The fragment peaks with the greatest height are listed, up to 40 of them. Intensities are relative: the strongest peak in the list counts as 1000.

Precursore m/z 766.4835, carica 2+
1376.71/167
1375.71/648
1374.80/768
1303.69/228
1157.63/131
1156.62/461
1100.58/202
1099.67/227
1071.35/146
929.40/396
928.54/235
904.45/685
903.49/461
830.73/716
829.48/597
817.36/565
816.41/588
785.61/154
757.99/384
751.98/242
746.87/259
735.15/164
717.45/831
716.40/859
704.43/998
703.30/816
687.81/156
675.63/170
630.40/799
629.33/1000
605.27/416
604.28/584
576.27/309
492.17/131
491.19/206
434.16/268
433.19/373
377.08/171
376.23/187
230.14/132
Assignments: y1 (376.23) | y2 (433.19) | y4 (629.33) | y5 (716.40) | y6 (829.48) | y7 (928.54) | b2 (434.16) | b3 (491.19) | b4 (604.28) | b5 (703.30) | b6 (816.41) | b7 (903.49) | b9 (1099.67) | b10 (1156.62) | a4 (576.27) | b10 iso1 (1157.63)
Top candidate: (+229.16)-FGGLVLSPVGK(+229.16) (99%)
Mods: a TMT 6/10/11-plex tag on the N-terminus and a TMT 6/10/11-plex tag on K11; Calculated monoisotopic mass: 1530.9539 Da; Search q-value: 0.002; Source protein: 18S rRNA aminocarboxypropyltransferase (TSR3, Q9UJK0); Position in protein: 93-103; Protein's organism: Homo sapiens; Measured neutral mass: 1530.952 Da; Order taken from the database: F1-G2, P8-V9

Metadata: The sample analysed here came from Homo sapiens. Recorded for this sample: material: nuclear lysate; extract: streptavidin enrichment of biotin-tagged chromatin proteins. Protease: trypsin. Instrument and fragmentation method: LTQ Orbitrap, CID. Fragment masses are of low resolution, good to about 0.5 m/z.